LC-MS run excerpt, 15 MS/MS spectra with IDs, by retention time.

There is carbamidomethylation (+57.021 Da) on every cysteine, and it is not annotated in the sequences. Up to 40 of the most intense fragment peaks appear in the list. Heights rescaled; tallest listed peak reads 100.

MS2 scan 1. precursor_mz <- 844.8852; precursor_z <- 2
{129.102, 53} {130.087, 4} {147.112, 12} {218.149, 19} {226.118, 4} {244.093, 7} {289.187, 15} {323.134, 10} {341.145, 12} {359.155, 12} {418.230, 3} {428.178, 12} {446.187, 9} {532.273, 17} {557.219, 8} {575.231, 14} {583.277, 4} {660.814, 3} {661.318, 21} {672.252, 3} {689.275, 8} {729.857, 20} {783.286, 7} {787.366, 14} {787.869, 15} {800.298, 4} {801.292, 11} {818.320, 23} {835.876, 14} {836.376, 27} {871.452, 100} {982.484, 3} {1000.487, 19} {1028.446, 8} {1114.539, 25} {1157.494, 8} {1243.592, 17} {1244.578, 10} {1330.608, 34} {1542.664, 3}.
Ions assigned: 147.11 -> y1+ | 218.15 -> y2+ | 289.19 -> y3+ | 418.23 -> y4+ | 532.27 -> y5+ | 661.32 -> y6+ | 871.45 -> y8+ | 1000.49 -> y9+ | 1114.54 -> y10+ | 1243.59 -> y11+ | 1330.61 -> y12+ | 729.86 -> y13++ | 787.37 -> y14++ | 359.16 -> b3+ | 446.19 -> b4+ | 575.23 -> b5+ | 689.28 -> b6+ | 818.32 -> b7+ | 1028.45 -> b9+ | 1157.49 -> b10+ | 1542.66 -> b14+ | 129.10 -> y1-H2O+ | 130.09 -> y1-NH3+ | 982.48 -> y9-H2O+ | 341.15 -> b3-H2O+ | 428.18 -> b4-H2O+ | 557.22 -> b5-H2O+ | 672.25 -> b6-NH3+ | 800.30 -> b7-H2O+ | 801.29 -> b7-NH3+ | 835.88 -> parent-H2O++ | 836.38 -> parent-NH3++ | 244.09 -> internal EN | 787.87 -> y14++ isotope
Proposed sequence: DDKSENEPIENEAAK
Conf.: confident, 99%
Close rivals: n/a
Modifications: none
Elemental formula: C68H109N19O31
Bond coverage: 13 of 14
Protein match: Succinate--CoA ligase [GDP-forming] subunit beta, mitochondrial (SUCLG2, Q96I99)
Location: 277-291
Observed mass: 1687.756 Da

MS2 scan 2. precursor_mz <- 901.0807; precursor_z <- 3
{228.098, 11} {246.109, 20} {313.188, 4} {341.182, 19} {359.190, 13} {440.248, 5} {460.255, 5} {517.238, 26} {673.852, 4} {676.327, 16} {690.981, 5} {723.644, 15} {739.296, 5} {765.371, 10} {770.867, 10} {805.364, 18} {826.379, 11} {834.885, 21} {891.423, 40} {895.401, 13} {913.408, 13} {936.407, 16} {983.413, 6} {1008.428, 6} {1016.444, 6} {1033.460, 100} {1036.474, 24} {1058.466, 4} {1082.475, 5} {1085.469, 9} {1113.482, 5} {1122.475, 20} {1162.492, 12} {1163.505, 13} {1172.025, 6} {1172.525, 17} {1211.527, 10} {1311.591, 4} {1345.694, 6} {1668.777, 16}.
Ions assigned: 460.26 -> y4+ | 676.33 -> y6+ | 805.36 -> y7+ | 936.41 -> y8+ | 1033.46 -> y9+ | 517.24 -> y9++ | 1162.49 -> y10+ | 1008.43 -> y17++ | 1122.48 -> y19++ | 1172.03 -> y20++ | 246.11 -> b3+ | 359.19 -> b4+ | 1668.78 -> b15+ | 834.89 -> b15++ | 1016.44 -> y9-NH3+ | 1113.48 -> y19-H2O++ | 1163.51 -> y20-NH3++ | 228.10 -> b3-H2O+ | 341.18 -> b4-H2O+ | 440.25 -> b5-H2O+ | 826.38 -> b15-NH3++ | 895.40 -> parent-NH3+++
Proposed sequence: SASLVEVHKSEENEEPMETDQNAK
Conf.: probable, 90%
Close rivals: n/a
Modifications: none
Elemental formula: C110H177N31O46S
Bond coverage: 10 of 23
Protein match: Heat shock 70 kDa protein 4 (HSPA4, P34932)
Location: 494-517
Observed mass: 2700.220 Da

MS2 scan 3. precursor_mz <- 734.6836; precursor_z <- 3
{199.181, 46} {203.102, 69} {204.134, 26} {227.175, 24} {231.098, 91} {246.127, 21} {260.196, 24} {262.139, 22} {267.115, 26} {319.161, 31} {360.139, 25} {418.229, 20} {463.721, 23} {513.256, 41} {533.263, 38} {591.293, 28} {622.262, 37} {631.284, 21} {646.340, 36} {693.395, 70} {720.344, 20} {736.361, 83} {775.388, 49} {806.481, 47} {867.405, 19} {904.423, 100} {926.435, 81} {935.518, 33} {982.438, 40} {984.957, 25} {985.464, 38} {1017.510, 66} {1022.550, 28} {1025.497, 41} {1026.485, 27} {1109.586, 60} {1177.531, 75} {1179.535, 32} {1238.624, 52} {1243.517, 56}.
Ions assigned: 204.13 -> y2+ | 319.16 -> y3+ | 418.23 -> y4+ | 533.26 -> y5+ | 646.34 -> y6+ | 775.39 -> y7+ | 904.42 -> y8+ | 1017.51 -> y9+ | 1177.53 -> y10+ | 926.44 -> b10+ | 463.72 -> b10++ | 1025.50 -> b11+ | 513.26 -> b11++
Proposed sequence: ISHSASATGNVCIEEIDVDGK
Conf.: confident, 99%
Close rivals: n/a
Modifications: only the fixed ones
Elemental formula: C90H148N26O36S
Bond coverage: 10 of 20
Protein match: Lamin-B1 (LMNB1, P20700)
Location: 432-452
Observed mass: 2201.029 Da

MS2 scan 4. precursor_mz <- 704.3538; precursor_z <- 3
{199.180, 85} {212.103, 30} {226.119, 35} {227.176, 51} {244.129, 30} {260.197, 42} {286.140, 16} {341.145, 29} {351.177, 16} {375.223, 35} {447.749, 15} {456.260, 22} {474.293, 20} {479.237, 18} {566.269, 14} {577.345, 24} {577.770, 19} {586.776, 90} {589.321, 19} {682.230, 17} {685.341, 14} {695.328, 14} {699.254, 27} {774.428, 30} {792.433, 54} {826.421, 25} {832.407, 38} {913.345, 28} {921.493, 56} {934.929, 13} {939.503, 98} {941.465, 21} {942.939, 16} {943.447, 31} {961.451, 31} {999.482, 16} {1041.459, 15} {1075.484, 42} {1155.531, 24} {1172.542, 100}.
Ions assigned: 260.20 -> y2+ | 375.22 -> y3+ | 474.29 -> y4+ | 589.32 -> y5+ | 832.41 -> y7+ | 961.45 -> y8+ | 1075.48 -> y9+ | 1172.54 -> y10+ | 586.78 -> y10++ | 942.94 -> y16++ | 999.48 -> y17++ | 227.18 -> b2+ | 577.35 -> b5+ | 792.43 -> b7+ | 939.50 -> b8+ | 943.45 -> y8-H2O+ | 577.77 -> y10-H2O++ | 774.43 -> b7-H2O+ | 921.49 -> b8-H2O+ | 199.18 -> a2+ | 212.10 -> internal PN | 244.13 -> internal DK | 341.15 -> internal PNE | 351.18 -> internal VNH | 479.24 -> internal VNHQ | 699.25 -> internal PNEEND
Proposed sequence: ILVNHQSFPNEENDVDKI
Conf.: confident, 99%
Close rivals: n/a
Modifications: none
Elemental formula: C92H143N25O32
Bond coverage: 12 of 17
Protein match: Ras-related protein Rab-32 (RAB32, Q13637)
Location: 192-209
Observed mass: 2110.040 Da

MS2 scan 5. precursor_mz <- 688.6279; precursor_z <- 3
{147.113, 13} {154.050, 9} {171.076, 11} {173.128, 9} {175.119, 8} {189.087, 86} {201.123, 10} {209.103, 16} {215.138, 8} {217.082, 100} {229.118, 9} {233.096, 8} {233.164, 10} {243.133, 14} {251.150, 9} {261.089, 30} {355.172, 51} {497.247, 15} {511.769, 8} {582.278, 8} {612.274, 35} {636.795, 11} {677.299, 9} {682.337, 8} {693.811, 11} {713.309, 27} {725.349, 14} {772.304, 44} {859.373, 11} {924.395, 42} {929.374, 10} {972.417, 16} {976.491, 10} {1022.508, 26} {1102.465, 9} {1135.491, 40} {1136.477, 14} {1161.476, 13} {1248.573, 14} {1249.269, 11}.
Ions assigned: 355.17 -> y3+ | 497.25 -> y5+ | 612.27 -> y6+ | 772.30 -> y7+ | 972.42 -> y9+ | 1135.49 -> y10+ | 1248.57 -> y11+ | 924.40 -> y16++ | 217.08 -> b2+ | 1161.48 -> b10-H2O+ | 189.09 -> a2+ | 173.13 -> internal SL-CO | 201.12 -> internal SL | 209.10 -> internal AH | 233.10 -> internal EM-CO | 251.15 -> internal HL | 261.09 -> internal EM
Proposed sequence: SEMEMAHLYSLCDAAHAQ
Conf.: probable, 90%
Close rivals: n/a
Modifications: only the fixed ones
Elemental formula: C85H130N24O30S3
Bond coverage: 8 of 17
Protein match: Mitochondrial import receptor subunit TOM70 (TOMM70, O94826)
Location: 577-594
Observed mass: 2062.862 Da

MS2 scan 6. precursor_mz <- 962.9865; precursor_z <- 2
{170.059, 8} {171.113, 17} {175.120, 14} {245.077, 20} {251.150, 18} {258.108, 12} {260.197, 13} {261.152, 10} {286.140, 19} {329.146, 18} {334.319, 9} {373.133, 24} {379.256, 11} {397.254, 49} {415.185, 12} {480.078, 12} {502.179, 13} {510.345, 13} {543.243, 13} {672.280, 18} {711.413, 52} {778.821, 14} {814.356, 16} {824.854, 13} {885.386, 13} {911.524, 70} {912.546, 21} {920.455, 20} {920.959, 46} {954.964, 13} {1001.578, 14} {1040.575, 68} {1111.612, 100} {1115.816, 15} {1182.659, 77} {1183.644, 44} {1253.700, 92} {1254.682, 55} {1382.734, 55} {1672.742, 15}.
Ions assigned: 260.20 -> y2+ | 397.25 -> y3+ | 510.35 -> y4+ | 711.41 -> y6+ | 911.52 -> y8+ | 1040.58 -> y9+ | 1111.61 -> y10+ | 1182.66 -> y11+ | 1253.70 -> y12+ | 1382.73 -> y13+ | 171.11 -> b2+ | 286.14 -> b3+ | 415.19 -> b4+ | 543.24 -> b5+ | 672.28 -> b6+ | 814.36 -> b8+ | 885.39 -> b9+ | 245.08 -> internal DE | 251.15 -> internal LH | 258.11 -> internal EQ | 329.15 -> internal QEA | 373.13 -> internal DEQ | 502.18 -> internal DEQE
Proposed sequence: AVDEQEAAAESLSNLHLK
Conf.: confident, 99%
Close rivals: n/a
Modifications: none
Elemental formula: C81H133N23O31
Bond coverage: 13 of 17
Protein match: ATP-dependent RNA helicase DDX19B (DDX19B, Q9UMR2)
Location: 9-26
Observed mass: 1923.958 Da

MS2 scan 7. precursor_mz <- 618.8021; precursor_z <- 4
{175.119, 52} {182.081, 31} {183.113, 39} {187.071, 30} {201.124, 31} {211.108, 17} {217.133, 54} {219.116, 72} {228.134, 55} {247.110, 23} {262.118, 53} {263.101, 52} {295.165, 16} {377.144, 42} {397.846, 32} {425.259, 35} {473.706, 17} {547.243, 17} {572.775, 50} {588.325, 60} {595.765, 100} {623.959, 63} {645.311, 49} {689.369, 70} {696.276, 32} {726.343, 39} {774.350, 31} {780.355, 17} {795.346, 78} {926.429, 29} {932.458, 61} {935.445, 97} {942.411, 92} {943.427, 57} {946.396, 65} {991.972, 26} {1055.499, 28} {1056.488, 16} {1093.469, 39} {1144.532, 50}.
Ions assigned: 175.12 -> y1+ | 425.26 -> y3+ | 588.33 -> y4+ | 689.37 -> y5+ | 932.46 -> y7+ | 1144.53 -> y9+ | 572.78 -> y9++ | 935.45 -> y16++ | 623.96 -> y16+++ | 991.97 -> y17++ | 228.13 -> b2+ | 926.43 -> y16-H2O++ | 211.11 -> b2-NH3+ | 377.14 -> internal NFD
Proposed sequence: INFDLPVDKDGNPDNETYLHR
Conf.: probable, 90%
Close rivals: n/a
Modifications: none
Elemental formula: C108H162N30O37
Bond coverage: 9 of 20
Observed mass: 2471.179 Da

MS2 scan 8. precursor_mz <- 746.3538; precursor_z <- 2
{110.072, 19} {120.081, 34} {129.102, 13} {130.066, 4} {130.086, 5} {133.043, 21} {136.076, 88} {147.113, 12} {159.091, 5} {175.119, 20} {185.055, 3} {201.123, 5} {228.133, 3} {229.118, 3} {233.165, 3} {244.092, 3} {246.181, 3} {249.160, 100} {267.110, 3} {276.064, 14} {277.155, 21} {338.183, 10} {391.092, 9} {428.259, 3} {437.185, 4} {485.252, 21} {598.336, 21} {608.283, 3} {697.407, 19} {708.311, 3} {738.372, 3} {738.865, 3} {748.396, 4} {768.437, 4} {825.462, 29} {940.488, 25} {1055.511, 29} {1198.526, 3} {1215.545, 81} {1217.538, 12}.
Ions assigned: 175.12 -> y1+ | 338.18 -> y2+ | 485.25 -> y3+ | 598.34 -> y4+ | 697.41 -> y5+ | 768.44 -> y6+ | 825.46 -> y7+ | 940.49 -> y8+ | 1055.51 -> y9+ | 1215.55 -> y10+ | 608.28 -> y10++ | 277.16 -> b2+ | 437.19 -> b3+ | 1198.53 -> y10-NH3+ | 249.16 -> a2+ | 228.13 -> internal GAV | 244.09 -> internal DGA | 276.06 -> internal CD | 391.09 -> internal CDD | 120.08 -> F immonium | 133.04 -> C(cam) immonium | 136.08 -> Y immonium
Proposed sequence: YICDDGAVIFYR
Conf.: confident, 99%
Close rivals: n/a
Modifications: only the fixed ones
Elemental formula: C68H98N16O20S
Bond coverage: 10 of 11
Protein match: Ubiquitin carboxyl-terminal hydrolase 47 (USP47, Q96K76)
Location: 1307-1318
Observed mass: 1490.693 Da

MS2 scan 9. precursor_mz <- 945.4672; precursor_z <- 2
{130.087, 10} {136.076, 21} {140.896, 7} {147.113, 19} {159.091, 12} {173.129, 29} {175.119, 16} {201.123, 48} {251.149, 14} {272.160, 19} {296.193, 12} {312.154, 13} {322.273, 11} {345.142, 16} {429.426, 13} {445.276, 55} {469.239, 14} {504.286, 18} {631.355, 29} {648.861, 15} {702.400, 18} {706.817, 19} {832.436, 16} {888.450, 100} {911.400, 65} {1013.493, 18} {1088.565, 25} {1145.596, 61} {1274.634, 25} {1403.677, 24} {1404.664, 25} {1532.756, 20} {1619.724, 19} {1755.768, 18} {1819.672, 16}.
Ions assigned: 147.11 -> y1+ | 445.28 -> y4+ | 631.36 -> y5+ | 888.45 -> y8+ | 1088.57 -> y10+ | 1145.60 -> y11+ | 1274.63 -> y12+ | 1403.68 -> y13+ | 201.12 -> b2+ | 272.16 -> b3+ | 130.09 -> y1-NH3+ | 469.24 -> b5-H2O+ | 173.13 -> a2+ | 345.14 -> internal SQE | 159.09 -> W immonium
Proposed sequence: SLASQEEGSLGEAWAQVK
Conf.: confident, 99%
Close rivals: n/a
Modifications: none
Elemental formula: C81H128N22O30
Bond coverage: 10 of 17
Protein match: Growth arrest-specific protein 7 (GAS7, O60861)
Location: 262-279
Observed mass: 1888.920 Da

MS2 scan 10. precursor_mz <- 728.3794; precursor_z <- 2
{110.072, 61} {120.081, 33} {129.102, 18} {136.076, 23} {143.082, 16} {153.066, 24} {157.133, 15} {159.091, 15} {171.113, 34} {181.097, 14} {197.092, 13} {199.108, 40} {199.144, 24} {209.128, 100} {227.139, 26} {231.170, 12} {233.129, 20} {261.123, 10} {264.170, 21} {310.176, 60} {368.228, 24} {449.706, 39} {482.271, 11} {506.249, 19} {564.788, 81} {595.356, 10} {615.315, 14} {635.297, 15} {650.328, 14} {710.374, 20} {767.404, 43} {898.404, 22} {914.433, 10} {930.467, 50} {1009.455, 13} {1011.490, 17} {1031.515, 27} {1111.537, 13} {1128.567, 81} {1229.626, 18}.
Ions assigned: 231.17 -> y2+ | 368.23 -> y3+ | 482.27 -> y4+ | 595.36 -> y5+ | 767.40 -> y7+ | 930.47 -> y8+ | 1031.52 -> y9+ | 1128.57 -> y10+ | 564.79 -> y10++ | 1229.63 -> y11+ | 615.32 -> y11++ | 227.14 -> b2+ | 1111.54 -> y10-NH3+ | 209.13 -> b2-H2O+ | 310.18 -> b3-H2O+ | 199.14 -> a2+ | 171.11 -> internal TP-CO | 181.10 -> internal TP-H2O | 199.11 -> internal TP | 110.07 -> H immonium | 136.08 -> Y immonium
Proposed sequence: [Acetyl]-LATPTYGDLNHLV
Conf.: confident, 99%
Close rivals: n/a
Modifications: acetylation on the N-terminus
Elemental formula: C66H102N16O21
Bond coverage: 9 of 12
Protein match: Tubulin beta-3 chain (TUBB3, Q13509)
Location: 217-229
Observed mass: 1454.744 Da

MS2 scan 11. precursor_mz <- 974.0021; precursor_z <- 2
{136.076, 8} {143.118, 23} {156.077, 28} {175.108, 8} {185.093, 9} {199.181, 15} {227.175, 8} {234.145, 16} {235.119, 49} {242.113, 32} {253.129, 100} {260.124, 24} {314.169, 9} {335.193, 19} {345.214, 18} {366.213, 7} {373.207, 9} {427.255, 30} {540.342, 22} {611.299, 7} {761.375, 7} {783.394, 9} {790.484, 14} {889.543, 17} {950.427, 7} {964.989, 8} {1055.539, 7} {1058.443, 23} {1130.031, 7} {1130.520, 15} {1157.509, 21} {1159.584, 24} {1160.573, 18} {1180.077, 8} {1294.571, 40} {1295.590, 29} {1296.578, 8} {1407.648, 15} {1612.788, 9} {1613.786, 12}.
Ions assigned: 234.15 -> y2+ | 335.19 -> y3+ | 611.30 -> y5+ | 783.39 -> y7+ | 1058.44 -> y9+ | 1157.51 -> y10+ | 1294.57 -> y11+ | 1407.65 -> y12+ | 227.18 -> b2+ | 427.26 -> b4+ | 540.34 -> b5+ | 790.48 -> b7+ | 889.54 -> b8+ | 1612.79 -> b14+ | 199.18 -> a2+ | 964.99 -> parent-H2O++ | 314.17 -> internal LAE | 1613.79 -> b14+ isotope
Proposed sequence: ILAELLHVCDTAFETSK
Conf.: confident, 99%
Close rivals: n/a
Modifications: only the fixed ones
Elemental formula: C86H139N21O28S
Bond coverage: 10 of 16
Protein match: Interferon-induced, double-stranded RNA-activated protein kinase (EIF2AK2, P19525)
Location: 477-493
Observed mass: 1945.990 Da

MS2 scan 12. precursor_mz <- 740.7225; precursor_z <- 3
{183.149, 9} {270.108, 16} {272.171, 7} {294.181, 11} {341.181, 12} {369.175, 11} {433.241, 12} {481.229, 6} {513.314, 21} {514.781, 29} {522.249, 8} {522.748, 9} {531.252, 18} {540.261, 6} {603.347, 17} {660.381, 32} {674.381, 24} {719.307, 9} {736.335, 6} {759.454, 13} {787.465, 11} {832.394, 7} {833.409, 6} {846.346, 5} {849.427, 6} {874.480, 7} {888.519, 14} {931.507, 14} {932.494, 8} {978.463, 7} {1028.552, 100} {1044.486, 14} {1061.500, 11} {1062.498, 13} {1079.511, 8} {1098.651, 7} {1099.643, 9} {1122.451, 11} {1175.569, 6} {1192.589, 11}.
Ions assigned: 272.17 -> y2+ | 513.31 -> y5+ | 660.38 -> y6+ | 759.45 -> y7+ | 874.48 -> y8+ | 931.51 -> y9+ | 1028.55 -> y10+ | 514.78 -> y10++ | 932.49 -> y17++ | 736.34 -> b6+ | 849.43 -> b7+ | 978.46 -> b8+ | 1079.51 -> b9+ | 540.26 -> b9++ | 1192.59 -> b10+ | 719.31 -> b6-NH3+ | 832.39 -> b7-NH3+ | 481.23 -> b8-NH3++ | 1061.50 -> b9-H2O+ | 1062.50 -> b9-NH3+ | 531.25 -> b9-H2O++ | 1175.57 -> b10-NH3+ | 270.11 -> internal PGD | 369.18 -> internal PGDV
Proposed sequence: QLDHNQLETLPGDVFGALPR
Conf.: confident, 99%
Close rivals: n/a
Modifications: none
Elemental formula: C98H154N28O31
Bond coverage: 12 of 19
Protein match: Platelet glycoprotein V (GP5, P40197)
Location: 393-412
Observed mass: 2219.146 Da

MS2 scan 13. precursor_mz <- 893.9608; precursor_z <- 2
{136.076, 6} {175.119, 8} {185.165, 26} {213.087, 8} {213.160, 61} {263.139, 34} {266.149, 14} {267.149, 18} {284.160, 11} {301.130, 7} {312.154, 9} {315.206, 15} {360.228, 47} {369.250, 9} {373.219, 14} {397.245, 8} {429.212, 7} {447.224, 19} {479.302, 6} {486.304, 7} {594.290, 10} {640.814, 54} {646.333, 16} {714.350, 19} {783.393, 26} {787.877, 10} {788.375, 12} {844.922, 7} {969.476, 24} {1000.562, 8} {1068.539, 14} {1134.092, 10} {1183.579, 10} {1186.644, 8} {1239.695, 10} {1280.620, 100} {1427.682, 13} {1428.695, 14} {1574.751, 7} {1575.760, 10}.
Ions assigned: 175.12 -> y1+ | 373.22 -> y3+ | 486.30 -> y4+ | 646.33 -> y5+ | 783.39 -> y6+ | 969.48 -> y7+ | 1068.54 -> y8+ | 1183.58 -> y9+ | 1280.62 -> y10+ | 640.81 -> y10++ | 1427.68 -> y11+ | 714.35 -> y11++ | 1574.75 -> y12+ | 787.88 -> y12++ | 213.16 -> b2+ | 360.23 -> b3+ | 185.17 -> a2+ | 213.09 -> internal PD | 312.15 -> internal PDV | 788.38 -> y12++ isotope | 1428.70 -> y11+ isotope | 1575.76 -> y12+ isotope
Proposed sequence: VLFFPDVWHCLPTR
Conf.: confident, 99%
Close rivals: n/a
Modifications: only the fixed ones
Elemental formula: C86H123N21O19S
Bond coverage: 11 of 13
Protein match: Cell division cycle and apoptosis regulator protein 1 (CCAR1, Q8IX12)
Location: 570-583
Observed mass: 1785.907 Da

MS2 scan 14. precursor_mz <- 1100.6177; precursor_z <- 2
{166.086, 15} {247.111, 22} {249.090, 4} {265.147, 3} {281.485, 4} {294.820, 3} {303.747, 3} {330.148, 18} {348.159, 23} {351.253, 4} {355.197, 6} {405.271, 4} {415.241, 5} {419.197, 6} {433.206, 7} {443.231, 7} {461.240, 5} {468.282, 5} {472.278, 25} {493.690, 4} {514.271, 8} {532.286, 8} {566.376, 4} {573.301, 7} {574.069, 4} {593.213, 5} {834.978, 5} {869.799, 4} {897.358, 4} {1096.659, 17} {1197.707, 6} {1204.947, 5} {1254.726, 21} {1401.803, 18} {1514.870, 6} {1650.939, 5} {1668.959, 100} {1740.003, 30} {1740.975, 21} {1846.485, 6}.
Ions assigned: 472.28 -> y4+ | 1096.66 -> y10+ | 1197.71 -> y11+ | 1254.73 -> y12+ | 1401.80 -> y13+ | 1514.87 -> y14+ | 1668.96 -> y16+ | 834.98 -> y16++ | 1740.00 -> y17+ | 247.11 -> b2+ | 348.16 -> b3+ | 461.24 -> b4+ | 532.29 -> b5+ | 1650.94 -> y16-H2O+ | 330.15 -> b3-H2O+ | 443.23 -> b4-H2O+ | 468.28 -> b5-CH4SO+ | 514.27 -> b5-H2O+ | 249.09 -> internal M[Oxidation]T | 355.20 -> internal PEK | 573.30 -> internal PGLFGT
Proposed sequence: VM[Oxidation]TIAPGLFGTPLLTSLPEKV
Conf.: confident, 99%
Close rivals: n/a
Modifications: oxidation on M2
Elemental formula: C102H170N22O29S
Bond coverage: 10 of 20
Protein match: 3-hydroxyacyl-CoA dehydrogenase type-2 (HSD17B10, Q99714)
Location: 193-213
Observed mass: 2199.221 Da

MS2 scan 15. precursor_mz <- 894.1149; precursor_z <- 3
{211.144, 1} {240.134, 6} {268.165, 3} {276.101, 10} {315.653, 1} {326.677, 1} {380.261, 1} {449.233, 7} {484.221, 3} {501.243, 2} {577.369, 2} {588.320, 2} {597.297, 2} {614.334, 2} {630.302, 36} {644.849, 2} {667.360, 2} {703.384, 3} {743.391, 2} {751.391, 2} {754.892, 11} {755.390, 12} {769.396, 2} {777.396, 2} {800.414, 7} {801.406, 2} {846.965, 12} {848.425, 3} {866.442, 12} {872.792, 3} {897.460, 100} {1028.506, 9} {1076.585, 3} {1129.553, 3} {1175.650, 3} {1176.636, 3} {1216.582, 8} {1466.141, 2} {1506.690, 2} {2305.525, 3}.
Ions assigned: 276.10 -> y2+ | 630.30 -> y5+ | 315.65 -> y5++ | 743.39 -> y6+ | 800.41 -> y7+ | 897.46 -> y8+ | 449.23 -> y8++ | 1028.51 -> y9+ | 1129.55 -> y10+ | 1216.58 -> y11+ | 703.38 -> b8+ | 866.44 -> b9+ | 1076.59 -> b11+ | 1175.65 -> b12+ | 240.13 -> b3-H2O+ | 848.43 -> b9-H2O+ | 211.14 -> internal PL | 268.17 -> internal PGL
Proposed sequence: ASVGAGFLYPLVGTMSTMPGLPTRPC
Conf.: probable, 90%
Close rivals: n/a
Modifications: only the fixed ones
Elemental formula: C119H190N30O34S3
Bond coverage: 12 of 25
Protein match: C-1-tetrahydrofolate synthase, cytoplasmic (MTHFD1, P11586)
Location: 893-918
Observed mass: 2679.323 Da

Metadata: Source species: Homo sapiens. Experimental condition: material: peripheral blood mononuclear cell nuclear extract; treatment: none (nuclear proteome); extract: nuclear extract, FASP digest; method: label-free, SAX fractionation; fraction: SAX pH 4. Fragmentation was done with HCD.